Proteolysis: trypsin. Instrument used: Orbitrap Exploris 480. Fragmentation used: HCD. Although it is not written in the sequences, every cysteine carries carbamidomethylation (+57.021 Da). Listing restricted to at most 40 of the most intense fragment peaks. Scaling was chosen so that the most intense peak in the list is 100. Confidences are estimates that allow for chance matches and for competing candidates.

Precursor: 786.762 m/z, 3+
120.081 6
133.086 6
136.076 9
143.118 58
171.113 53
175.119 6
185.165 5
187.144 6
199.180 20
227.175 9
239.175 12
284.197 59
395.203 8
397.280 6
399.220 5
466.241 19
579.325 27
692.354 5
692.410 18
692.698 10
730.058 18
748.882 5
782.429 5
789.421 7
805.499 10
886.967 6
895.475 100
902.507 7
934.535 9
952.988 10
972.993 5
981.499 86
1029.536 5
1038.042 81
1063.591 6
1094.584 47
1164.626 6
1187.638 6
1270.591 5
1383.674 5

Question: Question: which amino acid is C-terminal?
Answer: Arginine [R].

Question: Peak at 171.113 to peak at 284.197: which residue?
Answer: A residue mass of 113.084, that of leucine or isoleucine (L/I), matches the observed gap of 113.084.

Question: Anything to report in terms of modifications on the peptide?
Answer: Modifications to report: none.

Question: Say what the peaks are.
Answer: [(136.076, "Y immonium"), (143.118, "a2"), (171.113, "b2"), (175.119, "y1"), (199.180, "internal-II-CO"), (227.175, "internal-II"), (284.197, "b3"), (395.203, "y3"), (397.280, "b4"), (399.220, "internal-IIGD"), (466.241, "y4"), (579.325, "y5"), (692.410, "y6"), (730.058, "y19+++"), (782.429, "y13++"), (805.499, "y7"), (886.967, "y15-NH3++"), (895.475, "y15++"), (934.535, "y8"), (952.988, "y16++"), (972.993, "y17-NH3++"), (981.499, "y17++"), (1029.536, "y18-NH3++"), (1038.042, "y18++"), (1094.584, "y19++"), (1164.626, "y10")]

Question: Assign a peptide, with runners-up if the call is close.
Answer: AVIIGDPERDKTEELLLAYGR (99%)